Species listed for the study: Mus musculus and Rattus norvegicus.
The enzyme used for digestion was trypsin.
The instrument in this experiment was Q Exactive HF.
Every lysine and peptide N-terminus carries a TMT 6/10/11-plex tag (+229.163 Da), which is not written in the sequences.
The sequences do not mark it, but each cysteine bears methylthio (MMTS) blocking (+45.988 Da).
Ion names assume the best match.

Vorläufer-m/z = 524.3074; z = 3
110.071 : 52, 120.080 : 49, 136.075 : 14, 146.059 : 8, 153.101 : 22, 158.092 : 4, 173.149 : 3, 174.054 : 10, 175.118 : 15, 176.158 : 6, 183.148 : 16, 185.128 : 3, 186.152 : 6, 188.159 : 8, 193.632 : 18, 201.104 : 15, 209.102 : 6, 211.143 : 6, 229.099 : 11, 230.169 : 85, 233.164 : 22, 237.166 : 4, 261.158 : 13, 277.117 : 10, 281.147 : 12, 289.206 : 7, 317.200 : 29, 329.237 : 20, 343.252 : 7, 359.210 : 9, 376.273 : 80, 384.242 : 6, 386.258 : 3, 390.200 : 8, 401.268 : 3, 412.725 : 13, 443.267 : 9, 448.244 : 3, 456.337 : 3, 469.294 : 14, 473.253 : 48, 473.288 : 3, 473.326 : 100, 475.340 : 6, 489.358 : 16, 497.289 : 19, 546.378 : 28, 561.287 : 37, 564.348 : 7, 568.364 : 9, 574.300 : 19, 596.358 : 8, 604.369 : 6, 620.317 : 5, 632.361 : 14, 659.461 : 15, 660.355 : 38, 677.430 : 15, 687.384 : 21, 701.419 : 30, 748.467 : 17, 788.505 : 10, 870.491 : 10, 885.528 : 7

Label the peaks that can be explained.
230.17  intact tag
237.17  y2++
289.21  a1
317.20  b1
376.27  y1
386.26  a2
473.33  y2
497.29  b3-CH4SO
561.29  b3
596.36  b4-CH4SO
604.37  y3
632.36  a4
660.36  b4
701.42  y4
870.49  b6

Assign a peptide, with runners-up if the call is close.
SPM[Oxidation]VPLPMPK (99%)

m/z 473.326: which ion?
The annotation at m/z 473.326 is y2, which stands for the last 2 residues (PK), charge 1+.

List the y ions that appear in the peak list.
y1, y2, y3 and y4.

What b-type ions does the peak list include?
b1, b3, b4 and b6.